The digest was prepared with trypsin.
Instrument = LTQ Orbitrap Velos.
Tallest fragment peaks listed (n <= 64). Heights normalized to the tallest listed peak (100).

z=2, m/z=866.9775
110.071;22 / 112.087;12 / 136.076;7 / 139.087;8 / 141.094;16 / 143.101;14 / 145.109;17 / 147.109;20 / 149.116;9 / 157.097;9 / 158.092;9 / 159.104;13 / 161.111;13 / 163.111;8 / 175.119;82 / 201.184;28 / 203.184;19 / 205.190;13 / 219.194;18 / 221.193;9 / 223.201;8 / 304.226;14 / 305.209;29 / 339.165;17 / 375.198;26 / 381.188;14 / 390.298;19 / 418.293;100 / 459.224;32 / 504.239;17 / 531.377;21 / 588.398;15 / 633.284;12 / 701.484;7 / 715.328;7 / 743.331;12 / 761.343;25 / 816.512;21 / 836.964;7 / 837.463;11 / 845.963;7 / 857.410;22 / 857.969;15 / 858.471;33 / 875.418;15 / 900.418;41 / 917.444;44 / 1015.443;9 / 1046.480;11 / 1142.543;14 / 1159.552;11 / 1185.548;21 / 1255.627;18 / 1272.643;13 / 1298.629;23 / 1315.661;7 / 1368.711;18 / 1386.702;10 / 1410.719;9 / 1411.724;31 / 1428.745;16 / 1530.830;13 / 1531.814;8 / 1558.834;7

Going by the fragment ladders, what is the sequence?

Neutral mass 1731.940 Da (precursor m/z 866.9775, 2+).

y series read C-terminus first; origin at water plus a proton (19.018):
y1 175.119: +156.101 = R
y3 375.198: +200.079 = possibly A + E (order not shown)
y4 504.239: +129.041 = E
y5 633.284: +129.045 = E
y? 917.444: +284.160 = possibly Q + R (order not shown)
y? 1315.661: +398.217 = residues left unassigned
What is left from the last y ion to MH+: 417.29 = L/I with the terminal +304.21

Starting from a proton (1.007), the b series reads from the N-terminus:
b1 418.293: +417.286 = L/I with the terminal +304.21
b2 531.377: +113.084 = L/I
b3 588.398: +57.021 = G
b4 701.484: +113.086 = L/I
b5 816.512: +115.028 = D
b? 1558.834: +742.322 = residues left unassigned
From the last b ion up to MH+ less water: 156.10 = R

These singly charged ions give only part of the sequence: [+304.2054]-LLGLD(284.160 Da)EE(200.079 Da)R. L = Leu or Ile.

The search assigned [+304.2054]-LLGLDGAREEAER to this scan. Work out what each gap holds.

GAR weighs 284.160, for the gap of 284.160.
AE weighs 200.080, for the gap of 200.079.
The peptide's calculated mass is 1731.942 Da.

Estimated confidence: 0.99
Fragment ions: 112.087: imm R-NH3; 158.092: y1-NH3; 175.119: y1; 375.198: y3; 390.298: a1; 418.293: b1; 459.224: y8^2; 504.239: y4; 531.377: b2; 588.398: b3; 633.284: y5; 701.484: b4; 816.512: b5; 857.969: precursor-H2O^2; 858.471: precursor-NH3^2; 900.418: y8-NH3; 917.444: y8; 1015.443: y9-NH3; 1185.548: y11-NH3; 1298.629: y12-NH3; 1315.661: y12; 1530.830: a12; 1558.834: b12